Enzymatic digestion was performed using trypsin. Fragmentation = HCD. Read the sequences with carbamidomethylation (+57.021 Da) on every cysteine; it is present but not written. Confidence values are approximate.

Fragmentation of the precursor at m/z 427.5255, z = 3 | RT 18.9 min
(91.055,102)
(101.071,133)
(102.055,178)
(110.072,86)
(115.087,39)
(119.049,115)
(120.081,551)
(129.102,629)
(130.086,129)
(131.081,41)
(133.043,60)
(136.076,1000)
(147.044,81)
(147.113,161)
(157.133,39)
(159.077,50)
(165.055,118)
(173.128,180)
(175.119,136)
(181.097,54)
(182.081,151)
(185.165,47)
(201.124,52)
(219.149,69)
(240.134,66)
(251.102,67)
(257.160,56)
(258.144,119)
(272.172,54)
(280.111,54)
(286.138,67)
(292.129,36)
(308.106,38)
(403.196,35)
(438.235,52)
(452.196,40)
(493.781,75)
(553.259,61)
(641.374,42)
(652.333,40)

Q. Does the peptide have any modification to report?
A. The answer is no.

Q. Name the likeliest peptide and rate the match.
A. YKCFEDYQK, 99%

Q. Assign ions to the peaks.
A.
* 147.113 = y1
* 438.235 = y3
* 553.259 = y4
* 452.196 = b3
* 129.102 = y1-H2O
* 130.086 = y1-NH3
* 257.160 = y2-H2O
* 258.144 = y2-NH3
* 280.111 = internal CF-CO
* 292.129 = internal YQ
* 308.106 = internal CF
* 101.071 = immonium Q
* 102.055 = immonium E
* 120.081 = immonium F
* 133.043 = immonium C(cam)
* 136.076 = immonium Y

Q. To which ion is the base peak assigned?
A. The m/z 136.076 peak is immonium Y, meaning the immonium ion of tyrosine.

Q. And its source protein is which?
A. 1,4-alpha-glucan branching enzyme (EmuJ_000239850, A0A087W1Q2), residues 37 to 45.

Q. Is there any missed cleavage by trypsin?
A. Missed after K2; count 1.